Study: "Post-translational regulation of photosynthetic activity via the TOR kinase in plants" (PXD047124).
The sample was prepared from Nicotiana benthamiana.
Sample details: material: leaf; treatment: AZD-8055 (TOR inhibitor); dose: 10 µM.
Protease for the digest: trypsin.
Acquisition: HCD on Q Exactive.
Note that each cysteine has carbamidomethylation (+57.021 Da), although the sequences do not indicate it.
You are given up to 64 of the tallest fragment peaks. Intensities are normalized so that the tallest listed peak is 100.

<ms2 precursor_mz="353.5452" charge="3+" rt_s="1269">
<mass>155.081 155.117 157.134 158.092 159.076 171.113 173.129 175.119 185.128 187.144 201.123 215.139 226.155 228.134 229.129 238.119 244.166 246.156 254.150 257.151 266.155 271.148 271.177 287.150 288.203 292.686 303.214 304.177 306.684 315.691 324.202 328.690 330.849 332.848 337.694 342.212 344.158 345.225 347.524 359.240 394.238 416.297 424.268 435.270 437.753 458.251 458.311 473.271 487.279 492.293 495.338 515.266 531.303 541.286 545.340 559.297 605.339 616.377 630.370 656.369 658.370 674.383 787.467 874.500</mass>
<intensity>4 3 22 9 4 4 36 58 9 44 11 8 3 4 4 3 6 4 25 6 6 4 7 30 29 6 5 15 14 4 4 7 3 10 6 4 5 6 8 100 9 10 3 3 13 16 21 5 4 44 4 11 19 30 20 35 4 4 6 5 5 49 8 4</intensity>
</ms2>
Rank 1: LSALEELKR (prob. 50%); LSAIEELKR (prob. 50%)
Observed mass: 1057.614 Da
Matched peaks (best match): 175.119 y1, 674.383 y5, 173.129 a2, 254.150 b3-18, 545.340 y4, 201.123 b2, 416.297 y3, 394.238 y6^2, 158.092 y1-17, 787.467 y6, 328.690 y5-18^2, 244.166 a3, 337.694 y5^2, 473.271 y8^2, 303.214 y2, 656.369 y5-18